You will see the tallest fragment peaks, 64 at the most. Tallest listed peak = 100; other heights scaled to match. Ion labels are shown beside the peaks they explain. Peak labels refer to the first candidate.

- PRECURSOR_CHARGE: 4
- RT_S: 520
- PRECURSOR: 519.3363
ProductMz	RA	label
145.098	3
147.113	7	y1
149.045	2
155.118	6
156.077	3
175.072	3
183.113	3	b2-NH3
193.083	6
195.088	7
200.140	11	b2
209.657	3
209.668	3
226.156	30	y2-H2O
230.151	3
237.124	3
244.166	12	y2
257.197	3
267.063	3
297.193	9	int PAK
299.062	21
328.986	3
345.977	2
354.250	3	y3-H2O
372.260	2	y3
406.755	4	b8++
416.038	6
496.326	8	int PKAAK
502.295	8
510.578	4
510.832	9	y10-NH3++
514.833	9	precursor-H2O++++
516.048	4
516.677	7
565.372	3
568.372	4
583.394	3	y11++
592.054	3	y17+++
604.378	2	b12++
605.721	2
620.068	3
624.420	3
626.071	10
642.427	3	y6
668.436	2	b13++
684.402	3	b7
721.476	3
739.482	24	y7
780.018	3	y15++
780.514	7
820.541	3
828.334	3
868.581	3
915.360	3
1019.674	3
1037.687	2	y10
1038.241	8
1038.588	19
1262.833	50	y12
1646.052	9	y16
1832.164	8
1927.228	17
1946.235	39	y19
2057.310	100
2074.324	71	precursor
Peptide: KATKSPAKPKAVKPKAAKPK
Assignment confidence: 0.99
Mods: none
Theoretical neutral mass: 2073.3150 Da
Precursor error: +0.5 ppm
Share of listed intensity explained: 51%
Backbone bonds with an ion: 15 of 19
From protein: Histone H1.5 (H1-5, P16401)
Position in protein: 185-204
Organism: Homo sapiens
Measured neutral mass: 2073.316 Da
Order not shown by the fragments: P6-A7, A11-V12, K15-A17

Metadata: Origin (species): Homo sapiens. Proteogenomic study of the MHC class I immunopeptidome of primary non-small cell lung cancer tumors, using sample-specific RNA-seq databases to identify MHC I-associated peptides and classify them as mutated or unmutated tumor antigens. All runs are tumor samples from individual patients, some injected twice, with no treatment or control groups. Experimental condition: material: lung tumor tissue; clinical group: non-small cell lung carcinoma; extract: MHC class I immunoprecipitation (W6/32), eluted peptides. No protease digestion was performed before the peptides were measured. Instrument of acquisition: orbitrap.